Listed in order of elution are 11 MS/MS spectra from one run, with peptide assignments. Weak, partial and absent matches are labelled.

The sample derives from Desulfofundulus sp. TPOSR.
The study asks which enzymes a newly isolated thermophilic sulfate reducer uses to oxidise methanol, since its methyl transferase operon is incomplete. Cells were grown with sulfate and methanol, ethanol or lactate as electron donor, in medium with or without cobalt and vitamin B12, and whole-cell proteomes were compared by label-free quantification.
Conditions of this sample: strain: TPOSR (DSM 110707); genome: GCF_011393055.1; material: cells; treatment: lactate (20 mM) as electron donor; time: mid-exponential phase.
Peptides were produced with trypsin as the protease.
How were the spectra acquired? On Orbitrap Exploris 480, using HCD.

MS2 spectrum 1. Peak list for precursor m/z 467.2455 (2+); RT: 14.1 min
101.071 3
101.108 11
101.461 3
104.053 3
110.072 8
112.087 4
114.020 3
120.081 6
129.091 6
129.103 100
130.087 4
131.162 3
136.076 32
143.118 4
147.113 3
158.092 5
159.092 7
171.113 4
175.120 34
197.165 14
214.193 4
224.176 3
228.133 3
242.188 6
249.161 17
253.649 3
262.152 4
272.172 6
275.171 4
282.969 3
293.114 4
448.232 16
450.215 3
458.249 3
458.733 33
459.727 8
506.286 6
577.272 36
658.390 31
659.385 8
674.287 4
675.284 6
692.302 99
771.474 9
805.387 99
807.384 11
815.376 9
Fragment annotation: nothing assigned
Match: no reliable match
Neutral mass: 932.476 Da

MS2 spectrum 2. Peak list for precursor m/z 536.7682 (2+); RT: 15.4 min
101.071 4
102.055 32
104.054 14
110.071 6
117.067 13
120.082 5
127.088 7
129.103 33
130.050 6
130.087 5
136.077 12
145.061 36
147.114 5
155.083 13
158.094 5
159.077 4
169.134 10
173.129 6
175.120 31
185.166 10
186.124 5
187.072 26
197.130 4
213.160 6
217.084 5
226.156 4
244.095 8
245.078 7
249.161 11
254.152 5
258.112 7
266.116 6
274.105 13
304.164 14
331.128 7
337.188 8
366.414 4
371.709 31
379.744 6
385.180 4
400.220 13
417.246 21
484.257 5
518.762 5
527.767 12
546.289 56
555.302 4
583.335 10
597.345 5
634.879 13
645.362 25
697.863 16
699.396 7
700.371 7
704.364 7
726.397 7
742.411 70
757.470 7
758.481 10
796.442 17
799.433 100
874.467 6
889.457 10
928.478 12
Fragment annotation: 175.120 is y1 +R, 417.246 is y3 +VE[Methyl], 546.289 is y4 +E, 645.362 is y5 +V, 742.411 is y6 +P, 371.709 is y6²⁺, 799.433 is y7 +G, 400.220 is y7²⁺, 928.478 is y8 +E, 145.061 is b2 +SG, 274.105 is b3 +E, 331.128 is b4 +G, 158.094 is y1-NH3, 117.067 is a2, 527.767 is parent-H2O²⁺, 127.088 is internal GP-CO, 155.083 is internal GP, 159.077 is internal GE-CO, 169.134 is internal PV-CO, 187.072 is internal GE, 197.130 is internal PV, 244.095 is internal GEG, 254.152 is internal GPV, 102.055 is imm(E)
Match: SGEGPVEVE[Methyl]R
Certainty: 55%
Could also be: SGEGPVE[Methyl]VER (20%)
Neutral mass: 1071.522 Da

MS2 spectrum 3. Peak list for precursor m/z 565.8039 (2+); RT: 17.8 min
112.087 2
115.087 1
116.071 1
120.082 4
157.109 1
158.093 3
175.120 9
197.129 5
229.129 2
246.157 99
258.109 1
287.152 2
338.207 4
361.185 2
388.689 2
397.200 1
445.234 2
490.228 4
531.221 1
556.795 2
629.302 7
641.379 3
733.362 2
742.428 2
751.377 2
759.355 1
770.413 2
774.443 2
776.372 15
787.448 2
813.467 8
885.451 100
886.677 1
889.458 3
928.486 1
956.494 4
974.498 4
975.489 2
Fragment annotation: 175.120 is y1 +R, 246.157 is y2 +A, 361.185 is y3 +D, 490.228 is y4 +E, 397.200 is y6²⁺ +FR, 338.207 is b3 +[Glu->pyro-Glu]-EII, 641.379 is b5 +FR, 885.451 is b7 +ED, 956.494 is b8 +A, 157.109 is y1-H2O, 158.093 is y1-NH3, 229.129 is y2-NH3, 629.302 is y5-NH3, 776.372 is y6-NH3, 388.689 is y6-NH3²⁺, 889.458 is y7-NH3, 445.234 is y7-NH3²⁺, 197.129 is a2, 556.795 is parent-H2O²⁺, 112.087 is imm(R-NH3), 120.082 is imm(F)
Match: [Glu->pyro-Glu]-EIIFREDAR
Certainty: 70%
Neutral mass: 1129.593 Da

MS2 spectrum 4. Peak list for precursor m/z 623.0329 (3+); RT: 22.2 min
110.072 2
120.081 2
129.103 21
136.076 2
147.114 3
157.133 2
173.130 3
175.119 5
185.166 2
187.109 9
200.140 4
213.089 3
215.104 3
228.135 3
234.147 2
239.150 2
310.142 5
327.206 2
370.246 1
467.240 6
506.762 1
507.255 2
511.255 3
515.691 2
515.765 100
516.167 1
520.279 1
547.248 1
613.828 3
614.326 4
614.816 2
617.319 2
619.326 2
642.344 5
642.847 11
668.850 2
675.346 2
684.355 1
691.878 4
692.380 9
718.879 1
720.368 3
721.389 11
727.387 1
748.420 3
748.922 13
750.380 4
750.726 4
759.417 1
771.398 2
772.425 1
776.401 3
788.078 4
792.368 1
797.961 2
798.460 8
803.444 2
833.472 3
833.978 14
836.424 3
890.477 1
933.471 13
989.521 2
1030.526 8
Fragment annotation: 175.119 is y1 +R, 613.828 is y11²⁺, 642.344 is y12²⁺ +G, 691.878 is y13²⁺ +V, 748.420 is y14²⁺ +L, 797.961 is y15²⁺ +V, 833.472 is y16²⁺ +A, 200.140 is b2 +AK, 370.246 is b4 +AV, 110.072 is imm(H), 120.081 is imm(F), 614.326 is y11²⁺ M+1, 642.847 is y12²⁺ M+1, 692.380 is y13²⁺ M+1, 748.922 is y14²⁺ M+1, 798.460 is y15²⁺ M+1, 833.978 is y16²⁺ M+1
Match: AKAVLVGMGGAVHVFRPR with an M+2 precursor
Certainty: 90%
Neutral mass: 1866.077 Da (M+2 peak) | Stretches of unproven order: A1-K2, M8-P17

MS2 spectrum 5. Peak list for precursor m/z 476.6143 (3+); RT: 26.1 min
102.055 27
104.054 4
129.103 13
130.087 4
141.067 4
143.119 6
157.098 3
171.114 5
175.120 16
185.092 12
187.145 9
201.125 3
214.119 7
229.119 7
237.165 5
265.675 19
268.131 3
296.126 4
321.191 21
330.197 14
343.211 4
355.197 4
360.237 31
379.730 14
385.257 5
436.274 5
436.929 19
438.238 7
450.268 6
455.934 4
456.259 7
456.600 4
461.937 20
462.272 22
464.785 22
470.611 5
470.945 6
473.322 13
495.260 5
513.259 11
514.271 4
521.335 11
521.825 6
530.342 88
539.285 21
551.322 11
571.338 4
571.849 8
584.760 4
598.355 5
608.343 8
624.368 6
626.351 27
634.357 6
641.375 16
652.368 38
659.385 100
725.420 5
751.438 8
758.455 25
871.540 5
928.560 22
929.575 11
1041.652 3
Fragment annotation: 175.120 is y1 +R, 360.237 is y3 +GK, 473.322 is y4 +L, 237.165 is y4²⁺, 530.342 is y5 +G, 265.675 is y5²⁺, 659.385 is y6 +E, 330.197 is y6²⁺, 758.455 is y7 +V, 379.730 is y7²⁺, 871.540 is y8 +L, 436.274 is y8²⁺, 928.560 is y9 +G, 464.785 is y9²⁺, 1041.652 is y10 +I, 571.849 is y11²⁺ +T, 185.092 is b2 +TT[Dehydrated], 343.211 is y3-NH3, 641.375 is y6-H2O, 321.191 is y6-H2O²⁺, 268.131 is b3-H2O, 539.285 is b6-H2O, 652.368 is b7-H2O, 751.438 is b8-H2O, 157.098 is a2, 470.611 is parent-H2O³⁺, 143.119 is internal IG-CO, 171.114 is internal IG, 201.125 is internal VE-CO, 229.119 is internal VE, 102.055 is imm(E), 470.945 is parent-H2O³⁺ M+1
Match: TT[Dehydrated]TTIGLVEGLGKR
Certainty: 50%
Could also be: T[Dehydrated]TTTIGLVEGLGKR (20%); TTT[Dehydrated]TIGLVEGLGKR (15%)
Neutral mass: 1426.821 Da

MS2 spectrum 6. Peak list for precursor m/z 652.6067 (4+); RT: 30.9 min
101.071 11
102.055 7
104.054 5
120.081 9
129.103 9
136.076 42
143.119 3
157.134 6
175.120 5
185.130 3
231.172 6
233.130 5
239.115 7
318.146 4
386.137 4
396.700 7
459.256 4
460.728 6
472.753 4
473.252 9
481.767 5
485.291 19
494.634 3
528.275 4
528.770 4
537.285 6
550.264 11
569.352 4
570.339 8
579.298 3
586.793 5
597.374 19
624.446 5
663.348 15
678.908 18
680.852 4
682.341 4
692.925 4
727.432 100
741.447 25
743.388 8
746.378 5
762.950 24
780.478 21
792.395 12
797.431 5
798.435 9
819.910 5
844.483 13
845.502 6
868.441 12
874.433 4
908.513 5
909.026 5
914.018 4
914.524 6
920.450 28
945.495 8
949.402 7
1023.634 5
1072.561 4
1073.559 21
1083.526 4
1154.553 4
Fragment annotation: 175.120 is y1 +R, 570.339 is y5, 780.478 is y7 +PI, 1023.634 is y9 +TK[Methyl], 597.374 is y11²⁺ +GL, 678.908 is y12²⁺ +Y, 727.432 is y13²⁺ +P, 485.291 is y13³⁺, 762.950 is y14²⁺ +A, 844.483 is y15²⁺ +Y, 908.513 is y16²⁺ +Q, 239.115 is b2 +TH, 550.264 is b5 +PDV, 663.348 is b6 +L, 792.395 is b7 +E, 396.700 is b7²⁺, 920.450 is b8 +Q, 460.728 is b8²⁺, 1154.553 is b10 +YA, 318.146 is internal PYG, 682.341 is internal PDVLEQ, 101.071 is imm(Q), 102.055 is imm(E), 136.076 is imm(Y)
Match: THPDVLEQYAPYGLTK[Methyl]PIPANLR
Certainty: 90%
Neutral mass: 2606.398 Da | Stretches of unproven order: T1-H2, P3-V5, G13-L14, T15-K16, P17-I18, P19-L22

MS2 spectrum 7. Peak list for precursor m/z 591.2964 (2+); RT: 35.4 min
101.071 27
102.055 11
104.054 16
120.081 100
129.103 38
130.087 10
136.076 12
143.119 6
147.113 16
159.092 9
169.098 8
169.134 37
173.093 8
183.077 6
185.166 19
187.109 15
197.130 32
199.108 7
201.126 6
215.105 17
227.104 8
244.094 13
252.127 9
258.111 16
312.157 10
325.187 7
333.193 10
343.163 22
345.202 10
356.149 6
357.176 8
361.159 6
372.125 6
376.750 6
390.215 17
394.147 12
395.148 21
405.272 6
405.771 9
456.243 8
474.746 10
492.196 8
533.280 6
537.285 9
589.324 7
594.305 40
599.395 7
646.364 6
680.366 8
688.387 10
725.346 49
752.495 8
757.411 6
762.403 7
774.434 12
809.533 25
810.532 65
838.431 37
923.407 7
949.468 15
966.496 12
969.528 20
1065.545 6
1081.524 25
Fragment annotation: 147.113 is y1 +K, 333.193 is y2 +W, 390.215 is y3 +G, 537.285 is y4 +F, 594.305 is y5 +G, 725.346 is y6 +M, 838.431 is y7 +L, 966.496 is y8 +Q, 1081.524 is y9 +D, 215.105 is b2 +VD, 343.163 is b3 +Q, 456.243 is b4 +L, 129.103 is y1-H2O, 130.087 is y1-NH3, 949.468 is y8-NH3, 187.109 is a2, 244.094 is internal DQ, 357.176 is internal DQL, 101.071 is imm(Q), 104.054 is imm(M), 120.081 is imm(F), 159.092 is imm(W)
Match: VDQLMGFGWK with an M+1 precursor
Certainty: 99%
Neutral mass: 1180.578 Da (M+1 peak) | Stretches of unproven order: none

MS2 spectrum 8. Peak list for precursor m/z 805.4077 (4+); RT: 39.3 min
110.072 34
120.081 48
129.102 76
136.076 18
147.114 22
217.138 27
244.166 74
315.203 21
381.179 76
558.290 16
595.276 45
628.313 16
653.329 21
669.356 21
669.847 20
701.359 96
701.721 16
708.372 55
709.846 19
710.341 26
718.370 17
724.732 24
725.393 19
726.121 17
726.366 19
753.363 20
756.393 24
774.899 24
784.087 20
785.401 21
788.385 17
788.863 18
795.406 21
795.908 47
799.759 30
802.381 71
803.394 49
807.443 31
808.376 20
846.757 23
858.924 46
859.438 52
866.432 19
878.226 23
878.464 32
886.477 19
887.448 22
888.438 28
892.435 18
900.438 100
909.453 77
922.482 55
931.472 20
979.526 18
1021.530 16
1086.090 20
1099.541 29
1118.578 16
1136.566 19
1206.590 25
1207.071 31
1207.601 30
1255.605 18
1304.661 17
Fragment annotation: nothing assigned
Match: unknown
Neutral mass: 3217.602 Da

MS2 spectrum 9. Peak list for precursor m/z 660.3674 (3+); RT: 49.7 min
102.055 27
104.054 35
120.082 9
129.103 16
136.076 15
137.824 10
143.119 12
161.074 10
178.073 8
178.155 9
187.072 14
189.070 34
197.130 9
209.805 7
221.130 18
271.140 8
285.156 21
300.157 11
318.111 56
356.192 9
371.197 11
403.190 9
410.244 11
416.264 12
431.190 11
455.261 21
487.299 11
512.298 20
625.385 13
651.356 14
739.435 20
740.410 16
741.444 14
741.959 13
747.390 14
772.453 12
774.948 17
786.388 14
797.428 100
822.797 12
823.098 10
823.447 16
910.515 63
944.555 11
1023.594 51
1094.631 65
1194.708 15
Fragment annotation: 512.298 is y4, 625.385 is y5 +I, 740.410 is y6 +D, 797.428 is y7 +G, 910.515 is y8 +I, 1023.594 is y9 +I, 1094.631 is y10 +A, 739.435 is y14²⁺, 774.948 is y15²⁺ +A, 189.070 is b2 +MG, 318.111 is b3 +Q[Deamidated], 431.190 is b4 +L, 786.388 is b8, 161.074 is a2, 187.072 is internal GQ[Deamidated], 285.156 is internal GLN, 300.157 is internal GQ[Deamidated]L, 356.192 is internal AGLN, 371.197 is internal GQ[Deamidated]LA, 104.054 is imm(M)
Match: MGQ[Deamidated]LAGLNVAIIGDILHSR
Certainty: 98%
Neutral mass: 1978.080 Da | Stretches of unproven order: M1-G2, G6-N8, L16-R19

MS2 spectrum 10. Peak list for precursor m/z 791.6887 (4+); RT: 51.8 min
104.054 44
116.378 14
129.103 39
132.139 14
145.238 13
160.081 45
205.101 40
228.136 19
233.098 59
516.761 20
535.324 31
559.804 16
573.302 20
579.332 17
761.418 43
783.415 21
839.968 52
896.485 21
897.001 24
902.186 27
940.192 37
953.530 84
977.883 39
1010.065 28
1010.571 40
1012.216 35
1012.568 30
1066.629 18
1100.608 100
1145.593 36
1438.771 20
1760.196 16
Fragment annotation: nothing assigned
Match: none found
Neutral mass: 3162.726 Da

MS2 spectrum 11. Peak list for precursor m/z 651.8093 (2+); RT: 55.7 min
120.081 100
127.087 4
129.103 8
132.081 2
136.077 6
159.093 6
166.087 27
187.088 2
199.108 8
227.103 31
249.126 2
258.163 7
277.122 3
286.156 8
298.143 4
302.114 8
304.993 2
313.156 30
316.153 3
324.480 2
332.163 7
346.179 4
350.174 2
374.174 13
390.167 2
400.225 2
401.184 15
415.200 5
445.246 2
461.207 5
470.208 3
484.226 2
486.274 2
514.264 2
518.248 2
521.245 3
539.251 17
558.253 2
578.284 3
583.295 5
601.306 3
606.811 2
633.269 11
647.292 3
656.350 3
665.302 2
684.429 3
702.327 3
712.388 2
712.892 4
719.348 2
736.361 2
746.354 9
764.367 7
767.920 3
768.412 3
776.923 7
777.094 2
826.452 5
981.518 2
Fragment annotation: 166.087 is y1 +F, 313.156 is y2 +F, 539.251 is y4 +PE, 702.327 is y5 +Y, 286.156 is b2 +VW, 401.184 is b3 +D, 514.264 is b4 +L, 601.306 is b5 +S, 764.367 is b6 +Y, 521.245 is y4-H2O, 583.295 is b5-H2O, 746.354 is b6-H2O, 258.163 is a2, 486.274 is a4, 199.108 is internal PE-CO, 227.103 is internal PE, 298.143 is internal DLS-H2O, 302.114 is internal WD, 316.153 is internal DLS, 374.174 is internal PEF, 390.167 is internal YPE, 415.200 is internal WDL, 120.081 is imm(F), 136.077 is imm(Y), 159.093 is imm(W)
Match: VWDLSYPEFF
Certainty: 99%
Neutral mass: 1301.604 Da | Peptide ends: one end was not made by the enzyme | Stretches of unproven order: V1-W2, P7-E8